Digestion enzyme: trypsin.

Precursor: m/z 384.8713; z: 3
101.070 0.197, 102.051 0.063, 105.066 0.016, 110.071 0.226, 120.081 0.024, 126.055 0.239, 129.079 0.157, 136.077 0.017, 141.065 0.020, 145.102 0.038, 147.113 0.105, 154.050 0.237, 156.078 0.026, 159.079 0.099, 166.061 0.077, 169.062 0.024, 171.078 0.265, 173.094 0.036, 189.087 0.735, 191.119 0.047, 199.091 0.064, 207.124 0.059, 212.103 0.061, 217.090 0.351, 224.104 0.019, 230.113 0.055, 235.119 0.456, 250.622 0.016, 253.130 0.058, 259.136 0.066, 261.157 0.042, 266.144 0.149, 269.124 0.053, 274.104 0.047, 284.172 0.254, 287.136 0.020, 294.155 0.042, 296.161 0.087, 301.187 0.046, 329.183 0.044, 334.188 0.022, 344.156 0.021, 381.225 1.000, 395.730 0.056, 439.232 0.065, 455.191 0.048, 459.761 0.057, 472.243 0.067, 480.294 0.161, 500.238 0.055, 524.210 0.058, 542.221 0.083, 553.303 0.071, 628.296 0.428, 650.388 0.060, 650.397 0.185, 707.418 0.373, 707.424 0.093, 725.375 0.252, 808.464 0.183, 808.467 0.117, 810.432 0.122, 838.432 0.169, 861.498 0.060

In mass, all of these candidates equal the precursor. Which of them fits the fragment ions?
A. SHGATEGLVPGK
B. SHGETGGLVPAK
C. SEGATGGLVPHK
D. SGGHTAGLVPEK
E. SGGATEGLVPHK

C; SEGATGGLVPHK.

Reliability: 99%
Fragment matches: {"immonium H": 110.071, "y1+": 147.113, "int. AT": 173.094, "a2+": 189.087, "y3++": 191.119, "int. PH-CO": 207.124, "int. GAT-H2O": 212.103, "int. GAT": 230.113, "int. PH": 235.119, "b3+": 274.104, "y2+": 284.172, "int. GATG": 287.136, "int. TGGL": 329.183, "int. VPH": 334.188, "y3+": 381.225, "y8-H2O++": 395.730, "y10-H2O++": 459.761, "y4+": 480.294, "b7-H2O+": 542.221, "y6+": 650.397, "y7+": 707.418, "y8+": 808.467, "y9-H2O+": 861.498}